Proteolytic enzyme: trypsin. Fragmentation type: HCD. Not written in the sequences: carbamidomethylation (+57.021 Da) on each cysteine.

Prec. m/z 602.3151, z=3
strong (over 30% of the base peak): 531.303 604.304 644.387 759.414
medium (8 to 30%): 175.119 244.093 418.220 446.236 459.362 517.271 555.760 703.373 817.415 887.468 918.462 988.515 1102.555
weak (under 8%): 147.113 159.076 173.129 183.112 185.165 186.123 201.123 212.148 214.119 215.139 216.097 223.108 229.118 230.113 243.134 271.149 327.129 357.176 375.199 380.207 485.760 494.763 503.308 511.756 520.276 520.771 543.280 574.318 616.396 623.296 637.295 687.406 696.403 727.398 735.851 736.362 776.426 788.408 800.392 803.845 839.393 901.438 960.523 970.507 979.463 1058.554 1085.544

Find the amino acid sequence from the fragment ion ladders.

The precursor m/z of 602.3151 at charge 3+ translates to a neutral mass of 1803.923 Da.

From the C-terminus, the y series, with water plus one proton (19.018) as its origin:
y1 175.119: +156.101 = R
y3 375.199: +200.080 = a gap consistent with A + E
y4 446.236: +71.037 = A
y5 517.271: +71.035 = A
y6 604.304: +87.033 = S
y7 703.373: +99.069 = V
y8 817.415: +114.042 = N
y9 918.462: +101.047 = T
Gap between the last y ion and the whole peptide (MH+): 886.47 = a stretch that the mass alone does not identify

b ladder (N-terminus first), start = proton (1.007):
b2 271.149: +270.142 = a gap consistent with N + R
b3 418.220: +147.071 = F
b4 531.303: +113.083 = L/I
b5 644.387: +113.084 = L/I
b6 759.414: +115.027 = D
b7 887.468: +128.054 = Q
b8 988.515: +101.047 = T
b9 1102.555: +114.040 = N

These steps get as far as {270.142}FLLDQTNVSAA{200.080}R, leaving the gaps open. L = Leu or Ile.

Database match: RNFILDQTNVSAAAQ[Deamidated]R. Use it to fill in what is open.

RN weighs 270.144, for the gap of 270.142.
AQ[Deamidated] weighs 200.080, for the gap of 200.080.
Peptide mass: 1803.923 Da (calculated).

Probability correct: 0.99
Assignments: 159.08 (internal-SA) | 175.12 (y1) | 186.12 (internal-NV-CO) | 201.12 (internal-LD-CO) | 214.12 (internal-NV) | 216.10 (internal-TN) | 229.12 (internal-LD) | 230.11 (internal-QT) | 244.09 (internal-DQ) | 271.15 (b2) | 357.18 (internal-LDQ) | 375.20 (y3) | 380.21 (b6²⁺) | 418.22 (b3) | 446.24 (y4) | 485.76 (b8-H2O²⁺) | 494.76 (b8²⁺) | 503.31 (a4) | 517.27 (y5) | 531.30 (b4) | 604.30 (y6) | 616.40 (a5) | 644.39 (b5) | 703.37 (y7) | 759.41 (b6) | 800.39 (y8-NH3) | 817.42 (y8) | 887.47 (b7) | 901.44 (y9-NH3) | 918.46 (y9) | 960.52 (a8) | 970.51 (b8-H2O) | 988.52 (b8) | 1085.54 (b9-NH3) | 1102.56 (b9)